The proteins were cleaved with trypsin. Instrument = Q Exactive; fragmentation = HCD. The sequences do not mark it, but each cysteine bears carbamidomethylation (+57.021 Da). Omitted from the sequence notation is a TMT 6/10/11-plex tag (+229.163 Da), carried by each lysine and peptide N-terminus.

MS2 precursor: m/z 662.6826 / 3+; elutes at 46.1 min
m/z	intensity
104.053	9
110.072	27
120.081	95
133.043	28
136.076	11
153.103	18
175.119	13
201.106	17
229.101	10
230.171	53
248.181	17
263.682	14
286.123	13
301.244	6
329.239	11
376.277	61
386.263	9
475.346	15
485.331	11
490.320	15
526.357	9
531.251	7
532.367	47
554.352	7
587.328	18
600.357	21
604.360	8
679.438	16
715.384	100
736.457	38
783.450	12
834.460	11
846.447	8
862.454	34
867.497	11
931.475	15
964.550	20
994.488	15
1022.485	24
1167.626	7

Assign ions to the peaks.
376.277 is y1, 475.346 is y2, 532.367 is y3, 679.438 is y4, 736.457 is y5, 867.497 is y6, 964.550 is y7, 329.239 is b1, 386.263 is b2, 485.331 is b3, 600.357 is b4, 715.384 is b5, 862.454 is b6, 1022.485 is b7, 301.244 is a1, 834.460 is a6, 994.488 is a7, 201.106 is internal PM-CO, 229.101 is internal PM, 286.123 is internal PMG, 104.053 is imm(M), 120.081 is imm(F), 133.043 is imm(C(cam)), 230.171 is whole tag

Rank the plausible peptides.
{"VGVN[+0.9840]DFCPMGFGVK": 0.99}

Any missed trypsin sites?
No missed sites.